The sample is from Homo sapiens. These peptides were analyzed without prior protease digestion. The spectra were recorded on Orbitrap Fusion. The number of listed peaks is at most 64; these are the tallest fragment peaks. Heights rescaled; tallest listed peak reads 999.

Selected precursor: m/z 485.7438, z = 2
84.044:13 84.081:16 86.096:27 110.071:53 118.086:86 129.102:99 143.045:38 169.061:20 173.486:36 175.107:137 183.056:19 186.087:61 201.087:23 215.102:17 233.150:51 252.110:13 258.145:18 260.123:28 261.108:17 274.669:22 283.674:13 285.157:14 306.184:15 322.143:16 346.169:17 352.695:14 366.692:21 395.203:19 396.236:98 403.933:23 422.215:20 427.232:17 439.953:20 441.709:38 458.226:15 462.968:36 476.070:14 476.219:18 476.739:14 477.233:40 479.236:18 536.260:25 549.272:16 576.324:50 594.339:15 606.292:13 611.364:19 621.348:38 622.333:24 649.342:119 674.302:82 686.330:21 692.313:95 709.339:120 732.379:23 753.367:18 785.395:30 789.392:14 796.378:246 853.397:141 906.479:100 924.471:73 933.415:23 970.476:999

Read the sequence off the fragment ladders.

The precursor, m/z 485.7438 with charge state 2+, has neutral mass 969.473 Da.

The y-ion series, read from the C-terminus, with a start of 19.018 (water plus a proton):
y1 118.086: +99.068 = V
y2 175.107: +57.021 = G
y3 322.143: +147.036 = M(+15.99)
y? 549.272: +227.129 = a gap (could be A + R, or L/I + N, or Q + V, in either order)
y? 686.330: +137.058 = H
y? 785.395: +99.065 = V
The last y ion falls 185.09 short of MH+, which corresponds to a gap (could be A + N, or G + Q, in either order)

b ladder as read from the N-terminus, with a proton (1.007) as the base:
b2 186.087: +185.080 = a gap (could be A + N, or G + Q, in either order)
b3 285.157: +99.070 = V
b4 422.215: +137.058 = H
b5 479.236: +57.021 = G
b6 536.260: +57.024 = G
b7 649.342: +113.082 = L/I
b8 796.378: +147.036 = M(+15.99)
b9 853.397: +57.019 = G
MH+ less water exceeds the last b ion by 99.07, corresponding to V

What the steps support is <gap 185.080>VHGGLM(ox)GV; they leave the rest open. Any L could be I.

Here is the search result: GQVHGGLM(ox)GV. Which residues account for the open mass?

185.080: GQ, 185.080 by calculation
Calculated mass 969.470 Da; observed 969.473 Da.

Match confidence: confident
Matched peaks:
84.044,Imm-Q-NH3
86.096,Imm-L/I
110.071,Imm-H
118.086,y1
169.061,b2-NH3
175.107,y2
186.087,b2
252.110,internal HGG
258.145,y3-CH4SO
260.123,b6-NH3 2+
285.157,b3
322.143,y3
422.215,b4
476.739,precursor-H2O 2+
477.233,precursor-NH3 2+
479.236,b5
536.260,b6
549.272,y6
621.348,a7
622.333,y7-CH4SO
649.342,b7
686.330,y7
732.379,b8-CH4SO
785.395,y8
796.378,b8
853.397,b9
970.476,precursor